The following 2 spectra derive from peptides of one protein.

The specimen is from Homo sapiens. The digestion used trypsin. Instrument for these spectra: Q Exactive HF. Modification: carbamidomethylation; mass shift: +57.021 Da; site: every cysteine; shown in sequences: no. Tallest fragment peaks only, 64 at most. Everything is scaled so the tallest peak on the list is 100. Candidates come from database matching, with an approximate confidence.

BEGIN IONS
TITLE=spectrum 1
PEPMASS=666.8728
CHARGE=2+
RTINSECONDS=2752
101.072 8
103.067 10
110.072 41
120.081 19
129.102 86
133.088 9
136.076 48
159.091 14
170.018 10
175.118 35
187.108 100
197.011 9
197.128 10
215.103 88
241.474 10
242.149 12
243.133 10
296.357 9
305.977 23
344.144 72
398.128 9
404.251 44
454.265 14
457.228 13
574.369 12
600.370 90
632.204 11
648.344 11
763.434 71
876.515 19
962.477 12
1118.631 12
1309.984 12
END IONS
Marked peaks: 404.251: y3 +KEK, 600.370: y5 +PV, 763.434: y6 +Y, 876.515: y7 +L, 1118.631: y9 +EL, 215.103: b2 +DV, 344.144: b3 +E, 457.228: b4 +L, 129.102: y1-H2O, 187.108: a2, 197.128: int. PV, 243.133: int. EL, 454.265: int. PVKE, 136.076: imm(Y)
Match: DVELLYPVKEK (almost certain)

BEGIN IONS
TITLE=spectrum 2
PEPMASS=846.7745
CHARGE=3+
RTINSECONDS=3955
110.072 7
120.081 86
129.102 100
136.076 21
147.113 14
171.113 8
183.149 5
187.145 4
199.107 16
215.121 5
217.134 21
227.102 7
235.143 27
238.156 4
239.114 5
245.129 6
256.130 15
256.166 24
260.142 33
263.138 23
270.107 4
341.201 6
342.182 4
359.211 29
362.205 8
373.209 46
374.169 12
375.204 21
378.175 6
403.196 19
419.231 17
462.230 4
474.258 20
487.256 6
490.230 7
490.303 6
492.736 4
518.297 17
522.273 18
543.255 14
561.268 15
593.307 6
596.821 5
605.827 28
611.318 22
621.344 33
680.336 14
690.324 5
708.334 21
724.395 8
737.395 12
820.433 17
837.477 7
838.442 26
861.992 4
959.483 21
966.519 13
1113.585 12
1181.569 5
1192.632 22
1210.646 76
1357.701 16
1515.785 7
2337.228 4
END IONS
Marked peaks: 147.113: y1 +K, 373.209: y3 +PE, 474.258: y4 +T, 611.318: y5 +H, 724.395: y6 +L, 837.477: y7 +L, 966.519: y8 +E, 1113.585: y9 +F, 1210.646: y10 +P, 605.827: y10++, 1357.701: y11 +F, 1515.785: y13 +SA, 959.483: y17++, 260.142: b2 +MK, 359.211: b3 +V, 522.273: b4 +Y, 621.344: b5 +V, 129.102: y1-H2O, 593.307: y5-H2O, 1192.632: y10-H2O, 596.821: y10-H2O++, 341.201: b3-H2O, 342.182: b3-NH3, 171.113: int. PT-CO, 199.107: int. PT, 217.134: int. FP-CO, 227.102: int. PE, 235.143: int. VY-CO, 239.114: int. HT, 245.129: int. FP, 256.130: int. PTG, 263.138: int. VY, 362.205: int. VYV, 374.169: int. PFE, 403.196: int. PTGF, 487.256: int. PFEL, 490.230: int. PTGFS, 490.303: int. KVYV, 561.268: int. PTGFSA, 737.395: int. PFELLH, 110.072: imm(H), 120.081: imm(F), 136.076: imm(Y)
Match: MKVYVPTGFSAFPFELLHTPEK (almost certain)

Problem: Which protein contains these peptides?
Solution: Epoxide hydrolase 1 (EPHX1, P07099).

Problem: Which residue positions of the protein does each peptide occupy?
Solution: DVELLYPVKEK (278-288), MKVYVPTGFSAFPFELLHTPEK (390-411).

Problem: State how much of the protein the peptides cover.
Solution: In residues: 33 of 455, or 7%.